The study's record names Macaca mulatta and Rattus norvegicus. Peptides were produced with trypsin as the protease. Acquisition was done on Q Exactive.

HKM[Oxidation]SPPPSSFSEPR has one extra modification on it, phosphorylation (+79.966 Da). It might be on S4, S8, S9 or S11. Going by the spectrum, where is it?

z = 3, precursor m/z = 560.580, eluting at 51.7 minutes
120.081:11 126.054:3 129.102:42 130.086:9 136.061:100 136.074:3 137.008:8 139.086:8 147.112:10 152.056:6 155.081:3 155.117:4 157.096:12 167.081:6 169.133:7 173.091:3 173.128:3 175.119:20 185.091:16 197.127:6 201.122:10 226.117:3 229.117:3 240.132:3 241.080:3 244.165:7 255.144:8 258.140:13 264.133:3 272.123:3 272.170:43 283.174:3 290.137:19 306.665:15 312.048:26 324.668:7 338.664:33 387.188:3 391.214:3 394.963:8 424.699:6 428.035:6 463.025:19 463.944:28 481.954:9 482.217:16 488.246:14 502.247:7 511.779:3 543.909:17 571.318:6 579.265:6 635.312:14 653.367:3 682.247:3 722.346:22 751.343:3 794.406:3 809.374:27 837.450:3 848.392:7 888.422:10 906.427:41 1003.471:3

The modification is assigned to S4: HKM[Oxidation]S[Phospho]PPPSSFSEPR. S4 fits y9²⁺ at 502.247, y7 at 809.374 and y8 at 906.427; the alternative, S8, fails to. S4, not S9, is consistent with y6 at 722.346, y7 at 809.374 and y8 at 906.427. Looking at y6 at 722.346, y7 at 809.374 and y8 at 906.427, the match is with S4, not with S11.

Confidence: near certain, 99%
Ions assigned:
y1 175.119
y2 272.170
y4 488.246
y5 635.312
y6 722.346
y7 809.374
y8 906.427
y9 1003.471
y9²⁺ 502.247
y2-NH3 255.144
y8-H2O 888.422
b4-H3PO4 482.217
b5-H3PO4 579.265
b5-H3PO4²⁺ 290.137
b6-H3PO4²⁺ 338.664
b7-H3PO4²⁺ 387.188
internal-PSS 272.123
F immonium 120.081